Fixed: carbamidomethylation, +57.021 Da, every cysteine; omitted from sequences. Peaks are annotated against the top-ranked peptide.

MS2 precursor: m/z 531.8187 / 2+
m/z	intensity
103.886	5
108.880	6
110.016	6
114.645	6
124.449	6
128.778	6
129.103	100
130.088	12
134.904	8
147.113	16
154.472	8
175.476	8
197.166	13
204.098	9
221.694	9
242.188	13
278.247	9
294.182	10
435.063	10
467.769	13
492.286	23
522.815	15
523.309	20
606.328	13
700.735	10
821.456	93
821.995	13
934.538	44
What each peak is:
147.11  y1 +K
294.18  y2 +F
492.29  y4 +PT
606.33  y5 +N
821.46  y7 +SK
934.54  y8 +I
467.77  y8++
242.19  b2 +KI
129.10  y1-H2O
130.09  y1-NH3
522.82  prec-H2O++
523.31  prec-NH3++
Rank 1: KISKNPTFK (99%)
Mass error: -0.5 ppm
Source protein: Cell growth-regulating nucleolar protein (LYAR, Q9NX58)
Position in protein: 361-369
Protein's organism: Homo sapiens
Precursor neutral mass: 1061.623 Da

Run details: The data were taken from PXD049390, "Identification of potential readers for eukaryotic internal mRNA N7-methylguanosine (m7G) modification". This sample is of Homo sapiens origin. Sample conditions: strain: HepG2; material: cell lysate; extract: biotinylated RNA probe streptavidin pull-down; fraction: gel band 05. The peptides result from digestion with trypsin. Instrument | Orbitrap Fusion Lumos.